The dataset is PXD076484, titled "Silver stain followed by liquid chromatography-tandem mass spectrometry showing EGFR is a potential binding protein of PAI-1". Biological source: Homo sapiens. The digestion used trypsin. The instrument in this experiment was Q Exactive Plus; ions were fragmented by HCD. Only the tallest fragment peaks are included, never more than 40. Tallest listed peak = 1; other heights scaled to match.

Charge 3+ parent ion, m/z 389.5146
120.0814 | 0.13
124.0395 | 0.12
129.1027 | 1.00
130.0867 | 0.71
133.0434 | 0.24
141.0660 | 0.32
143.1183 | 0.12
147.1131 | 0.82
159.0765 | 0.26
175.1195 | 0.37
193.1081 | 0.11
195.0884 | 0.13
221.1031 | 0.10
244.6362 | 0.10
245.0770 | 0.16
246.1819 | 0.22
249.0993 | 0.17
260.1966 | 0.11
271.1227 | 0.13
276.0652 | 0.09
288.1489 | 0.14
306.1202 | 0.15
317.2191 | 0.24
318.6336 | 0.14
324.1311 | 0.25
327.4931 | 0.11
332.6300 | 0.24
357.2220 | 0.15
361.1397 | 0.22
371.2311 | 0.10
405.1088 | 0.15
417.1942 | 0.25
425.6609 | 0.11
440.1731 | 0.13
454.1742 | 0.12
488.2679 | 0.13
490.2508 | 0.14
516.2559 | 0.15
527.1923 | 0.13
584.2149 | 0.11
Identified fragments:
mz,ion
147.1131,y1
260.1966,y2
317.2191,y3
327.4931,y8^3
324.1311,b3
584.2149,b5
425.6609,b7^2
454.1742,b8^2
129.1027,y1-18
130.0867,y1-17
306.1202,b3-18
159.0765,a2
527.1923,int. EHME
Best hit: GEHMEEHGIK
ID confidence: 99%
PTMs: none; Molecular formula: C48H75N15O17S; Precursor error: +2.9 ppm; Intensity explained: 48%; Cleavages seen: 6 of 9; Source protein: Thioredoxin reductase 1, cytoplasmic (TXNRD1, Q16881); Observed mass: 1165.522 Da; Specificity: one end was not made by the enzyme